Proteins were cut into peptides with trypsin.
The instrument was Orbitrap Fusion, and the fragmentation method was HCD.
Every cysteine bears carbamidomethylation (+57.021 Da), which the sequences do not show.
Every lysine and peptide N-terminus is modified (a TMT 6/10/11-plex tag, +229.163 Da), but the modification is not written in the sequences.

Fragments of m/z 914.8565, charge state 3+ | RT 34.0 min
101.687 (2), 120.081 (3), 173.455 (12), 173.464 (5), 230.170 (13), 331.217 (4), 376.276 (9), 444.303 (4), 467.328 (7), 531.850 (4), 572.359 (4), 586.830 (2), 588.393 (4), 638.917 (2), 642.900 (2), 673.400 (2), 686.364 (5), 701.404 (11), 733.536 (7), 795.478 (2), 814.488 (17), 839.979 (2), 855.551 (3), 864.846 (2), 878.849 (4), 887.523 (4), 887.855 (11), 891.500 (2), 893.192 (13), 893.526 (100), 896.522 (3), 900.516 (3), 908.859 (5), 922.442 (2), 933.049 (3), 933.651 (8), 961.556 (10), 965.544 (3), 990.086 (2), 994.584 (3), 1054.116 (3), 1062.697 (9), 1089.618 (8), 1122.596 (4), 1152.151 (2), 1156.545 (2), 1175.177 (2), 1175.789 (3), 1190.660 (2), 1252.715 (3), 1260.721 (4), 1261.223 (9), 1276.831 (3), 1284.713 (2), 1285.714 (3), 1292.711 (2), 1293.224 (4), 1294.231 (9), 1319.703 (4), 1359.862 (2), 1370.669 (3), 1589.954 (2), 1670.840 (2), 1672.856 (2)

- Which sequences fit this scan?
  TLQEIFQTEM[Oxidation]TIESIKK
Confidence in the match: firm

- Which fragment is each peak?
  120.081  immonium F
230.170  tag ion
331.217  b1
376.276  y1
444.303  b2
467.328  y4 2+
531.850  y5 2+
572.359  b3
588.393  y6 2+
638.917  y7 2+
701.404  b4
733.536  y2
814.488  b5
891.500  y11 2+
893.526  prec-CH4SO 3+
908.859  prec-H2O 3+
933.651  y4
961.556  b6
1062.697  y5
1089.618  b7
1175.789  y6
1190.660  b8
1276.831  y7
1319.703  b9
1359.862  y8-CH4SO
1589.954  y10-CH4SO